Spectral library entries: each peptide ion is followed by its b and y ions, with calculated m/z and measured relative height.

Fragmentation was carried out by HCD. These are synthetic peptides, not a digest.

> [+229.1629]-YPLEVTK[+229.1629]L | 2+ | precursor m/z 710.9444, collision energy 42
- 393.234 | 100 b1+,
- 489.360 | 26 y2+,
- 490.286 | 7 b2+,
- 590.407 | 41 y3+,
- 603.370 | 10 b3+,
- 689.476 | 22 y4+,
- 732.413 | 26 b4+,
- 818.518 | 19 y5+,
- 831.481 | 10 b5+,
- 931.603 | 8 y6+,
- 1028.655 | 39 y7+

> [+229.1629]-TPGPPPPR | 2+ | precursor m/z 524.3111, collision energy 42
- 175.119 | 19 y1+,
- 233.642 | 4 y4++,
- 272.172 | 6 y2+,
- 282.169 | 11 y5++,
- 331.218 | 63 b1+,
- 369.224 | 7 y3+,
- 466.277 | 14 y4+,
- 485.292 | 98 b3+,
- 563.330 | 17 y5+,
- 582.345 | 7 b4+,
- 620.352 | 16 y6+,
- 679.398 | 4 b5+,
- 717.404 | 100 y7+

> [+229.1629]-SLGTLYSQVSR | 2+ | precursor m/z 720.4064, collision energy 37
- 175.119 | 98 y1+,
- 262.151 | 18 y2+,
- 317.202 | 64 b1+,
- 361.219 | 9 y3+,
- 430.286 | 30 b2+,
- 487.308 | 22 b3+,
- 489.278 | 9 y4+,
- 576.310 | 13 y5+,
- 588.355 | 62 b4+,
- 701.440 | 100 b5+,
- 739.373 | 20 y6+,
- 852.457 | 18 y7+,
- 864.503 | 48 b6+,
- 951.535 | 33 b7+,
- 953.505 | 13 y8+,
- 1010.527 | 68 y9+,
- 1079.593 | 34 b8+,
- 1123.611 | 48 y10+,
- 1265.694 | 30 b10+

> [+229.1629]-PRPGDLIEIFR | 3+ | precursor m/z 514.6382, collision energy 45
- 175.119 | 85 y1+,
- 242.166 | 9 b2++,
- 319.203 | 2 b4++,
- 322.187 | 13 y2+,
- 376.716 | 100 b5++,
- 433.258 | 23 b6++,
- 435.271 | 24 y3+,
- 483.324 | 3 b2+,
- 489.800 | 20 b7++,
- 554.322 | 23 b8++,
- 564.314 | 31 y4+,
- 637.398 | 2 b4+,
- 677.398 | 17 y5+,
- 684.398 | 2 b10++,
- 752.425 | 29 b5+,
- 790.482 | 21 y6+,
- 865.509 | 12 b6+,
- 905.509 | 4 y7+,
- 962.531 | 8 y8+,
- 978.593 | 3 b7+,
- 1059.583 | 22 y9+,
- 1107.636 | 8 b8+

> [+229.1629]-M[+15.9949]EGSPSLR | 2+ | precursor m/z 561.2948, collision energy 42
- 175.119 | 100 y1+,
- 280.164 | 5 y5++,
- 288.203 | 8 y2+,
- 375.235 | 2 y3+,
- 377.206 | 5 b1+,
- 472.288 | 25 y4+,
- 506.248 | 2 b2+,
- 559.320 | 10 y5+,
- 563.270 | 3 b3+,
- 616.341 | 46 y6+,
- 650.302 | 14 b4+,
- 745.384 | 29 y7+,
- 834.386 | 5 b6+

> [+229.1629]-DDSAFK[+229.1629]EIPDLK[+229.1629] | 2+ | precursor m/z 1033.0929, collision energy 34
- 345.197 | 17 b1+,
- 376.276 | 44 y1+,
- 460.224 | 38 b2+,
- 489.360 | 100 y2+,
- 547.256 | 16 b3+,
- 561.813 | 4 b6++,
- 604.387 | 5 y3+,
- 618.293 | 21 b4+,
- 626.335 | 28 b7++,
- 650.916 | 6 y7++,
- 682.877 | 10 b8++,
- 701.440 | 87 y4+,
- 724.450 | 6 y8++,
- 765.362 | 22 b5+,
- 788.917 | 13 b10++,
- 803.484 | 11 y10++,
- 814.524 | 17 y5+,
- 860.998 | 9 y11++,
- 943.566 | 10 y6+,
- 1122.620 | 32 b6+,
- 1251.662 | 80 b7+,
- 1300.824 | 4 y7+,
- 1364.746 | 30 b8+,
- 1576.826 | 24 b10+

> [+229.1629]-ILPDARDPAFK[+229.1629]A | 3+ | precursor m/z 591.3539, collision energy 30
- 343.254 | 4 b1+,
- 381.739 | 1 y5++,
- 448.282 | 1 b6++,
- 456.338 | 4 b2+,
- 505.795 | 14 b7++,
- 552.822 | 100 y8++,
- 594.381 | 2 y3+,
- 658.862 | 2 y10++,
- 668.418 | 37 b4+,
- 715.404 | 3 y11++,
- 762.471 | 8 y5+,
- 877.498 | 1 y6+

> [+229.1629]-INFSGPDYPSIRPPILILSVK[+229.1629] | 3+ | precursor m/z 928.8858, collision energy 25
- 343.254 | 7 b1+,
- 376.276 | 7 y1+,
- 604.913 | 3 y9++,
- 788.920 | 13 b12++,
- 831.548 | 3 y13++,
- 913.079 | 100 y14++,
- 960.499 | 47 b7+,
- 1047.630 | 3 y17++,
- 1091.146 | 7 y18++,
- 1208.818 | 7 y9+,
- 1221.702 | 10 y20++

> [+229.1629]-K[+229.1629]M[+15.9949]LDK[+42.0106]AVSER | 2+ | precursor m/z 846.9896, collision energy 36
- 175.119 | 40 y1+,
- 304.162 | 7 y2+,
- 391.194 | 8 y3+,
- 490.262 | 3 y4+,
- 561.299 | 6 y5+,
- 566.844 | 3 b5++,
- 587.428 | 19 b1+,
- 602.362 | 7 b6++,
- 651.896 | 6 b7++,
- 731.405 | 100 y6+,
- 759.934 | 3 b9++,
- 846.432 | 41 y7+,
- 959.516 | 7 y8+,
- 962.575 | 6 b4+,
- 1302.786 | 3 b7+

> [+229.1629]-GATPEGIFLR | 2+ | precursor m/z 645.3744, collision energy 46
- 175.119 | 96 y1+,
- 287.192 | 34 b1+,
- 288.203 | 12 y2+,
- 358.229 | 51 b2+,
- 435.271 | 10 y3+,
- 459.276 | 95 b3+,
- 548.355 | 4 y4+,
- 556.329 | 1 b4+,
- 605.377 | 40 y5+,
- 685.372 | 35 b5+,
- 734.420 | 4 y6+,
- 742.393 | 100 b6+,
- 831.472 | 19 y7+,
- 855.477 | 15 b7+,
- 932.520 | 2 y8+,
- 1002.546 | 2 b8+,
- 1003.557 | 3 y9+

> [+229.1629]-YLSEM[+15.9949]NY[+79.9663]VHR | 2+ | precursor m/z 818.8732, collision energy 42
- 175.119 | 100 y1+,
- 312.178 | 25 y2+,
- 393.234 | 88 b1+,
- 411.246 | 9 y3+,
- 506.318 | 38 b2+,
- 593.350 | 24 b3+,
- 654.276 | 5 y4+,
- 722.392 | 25 b4+,
- 768.319 | 10 y5+,
- 983.471 | 2 b6+,
- 1244.513 | 1 y9+

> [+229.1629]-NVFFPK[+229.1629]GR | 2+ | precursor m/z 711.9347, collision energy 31
- 175.119 | 30 y1+,
- 232.140 | 7 y2+,
- 344.213 | 78 b1+,
- 443.282 | 81 b2+,
- 490.798 | 6 y6++,
- 540.332 | 8 y7++,
- 590.350 | 53 b3+,
- 596.368 | 9 b6++,
- 686.451 | 62 y4+,
- 737.418 | 53 b4+,
- 833.519 | 41 y5+,
- 980.588 | 100 y6+,
- 1079.656 | 46 y7+,
- 1248.750 | 31 b7+

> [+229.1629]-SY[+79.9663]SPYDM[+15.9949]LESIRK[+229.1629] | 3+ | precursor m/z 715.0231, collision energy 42
- 266.692 | 6 y2++,
- 317.202 | 40 b1+,
- 323.234 | 20 y3++,
- 366.750 | 65 y4++,
- 376.276 | 89 y1+,
- 431.271 | 10 y5++,
- 487.813 | 21 y6++,
- 532.377 | 8 y2+,
- 560.232 | 25 b2+,
- 561.331 | 10 y7++,
- 645.461 | 6 y3+,
- 647.264 | 100 b3+,
- 732.493 | 10 y4+,
- 744.317 | 3 b4+,
- 861.536 | 9 y5+,
- 907.380 | 27 b5+,
- 974.620 | 6 y6+,
- 1022.407 | 73 b6+

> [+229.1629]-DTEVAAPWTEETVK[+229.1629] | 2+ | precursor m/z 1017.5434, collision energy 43
- 345.197 | 36 b1+,
- 376.276 | 44 y1+,
- 446.245 | 20 b2+,
- 475.344 | 16 y2+,
- 575.287 | 100 b3+,
- 576.392 | 16 y3+,
- 674.356 | 61 b4+,
- 705.434 | 8 y4+,
- 745.393 | 59 b5+,
- 816.430 | 30 b6+,
- 834.477 | 4 y5+,
- 935.525 | 7 y6+,
- 1121.604 | 1 y7+,
- 1218.657 | 6 y8+